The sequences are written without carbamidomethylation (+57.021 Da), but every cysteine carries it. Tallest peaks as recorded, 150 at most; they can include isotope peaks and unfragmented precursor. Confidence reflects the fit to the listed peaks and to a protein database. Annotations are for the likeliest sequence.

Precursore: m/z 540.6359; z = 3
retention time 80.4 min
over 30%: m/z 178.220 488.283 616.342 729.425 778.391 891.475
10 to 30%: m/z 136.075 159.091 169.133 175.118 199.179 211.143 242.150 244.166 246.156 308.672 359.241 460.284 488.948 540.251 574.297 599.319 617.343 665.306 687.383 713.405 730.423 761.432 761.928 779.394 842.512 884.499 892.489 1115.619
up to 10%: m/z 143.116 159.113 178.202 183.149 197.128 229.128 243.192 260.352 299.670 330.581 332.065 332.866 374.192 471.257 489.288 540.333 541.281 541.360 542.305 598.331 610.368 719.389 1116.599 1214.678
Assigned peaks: 175.118: y1 +R, 246.156: y2 +A, 359.241: y3 +L, 488.283: y4 +E, 616.342: y5 +Q, 308.672: y5 2+, 729.425: y6 +L, 842.512: y7 +L, 665.306: b5, 778.391: b6 +L, 891.475: b7 +L, 229.128: y2-NH3, 471.257: y4-NH3, 598.331: y5-H2O, 599.319: y5-NH3, 299.670: y5-H2O 2+, 242.150: int LQ, 136.075: immonium Y, 489.288: y4 13C, 617.343: y5 13C, 730.423: y6 13C, 779.394: b6 13C
Matches:
1. MGK(+114.04)YALLLQELAR: very strong, 99%
Theoretical neutral mass: 1618.8865 Da; Mass error: -0.4 ppm; Taxon: Homo sapiens; Precursor neutral mass: 1618.886 Da; Residues the ladder does not order: M1-A5

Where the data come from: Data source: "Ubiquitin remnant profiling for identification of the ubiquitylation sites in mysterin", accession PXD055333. Sample organism: Homo sapiens. Recorded for this sample: strain: HEK293T; material: cells; genotype: mysterin RING finger mutant (H4014N) overexpression; extract: K-ε-GG ubiquitin remnant peptide enrichment. The digestion used trypsin. Setup: Orbitrap Fusion Lumos, HCD.